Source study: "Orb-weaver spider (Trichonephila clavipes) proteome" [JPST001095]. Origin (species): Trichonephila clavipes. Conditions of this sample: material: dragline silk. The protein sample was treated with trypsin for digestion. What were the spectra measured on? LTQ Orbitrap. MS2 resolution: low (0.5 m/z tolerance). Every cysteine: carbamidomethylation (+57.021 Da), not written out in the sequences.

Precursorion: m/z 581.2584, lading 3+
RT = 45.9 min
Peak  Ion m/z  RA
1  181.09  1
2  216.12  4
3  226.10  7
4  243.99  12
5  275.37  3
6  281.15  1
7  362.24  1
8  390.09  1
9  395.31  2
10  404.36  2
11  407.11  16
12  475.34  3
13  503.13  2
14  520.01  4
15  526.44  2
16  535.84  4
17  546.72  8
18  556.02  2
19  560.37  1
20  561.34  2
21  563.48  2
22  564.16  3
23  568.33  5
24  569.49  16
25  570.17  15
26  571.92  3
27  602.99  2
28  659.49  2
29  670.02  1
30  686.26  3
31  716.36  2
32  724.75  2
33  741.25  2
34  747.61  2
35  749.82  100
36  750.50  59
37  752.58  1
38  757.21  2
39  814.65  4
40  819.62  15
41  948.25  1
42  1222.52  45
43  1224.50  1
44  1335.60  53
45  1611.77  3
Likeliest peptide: NEYISSNEEDGNDKK - 0.90
Elemental formula: C70H108N20O32
Calculated mass: 1740.7439 Da
Mass error: +5.5 ppm
Matched intensity: 60%
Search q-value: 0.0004
Organism: Trichonephila clavipes
Measured neutral mass: 1740.753 Da
Ions assigned: {"y13++": 749.82, "y12": 1335.60, "y11": 1222.52, "b3": 407.11, "b2": 243.99, "b2-H2O": 226.10, "y10++": 568.33, "b4": 520.01, "y14++": 814.65, "a2": 216.12, "y2": 275.37}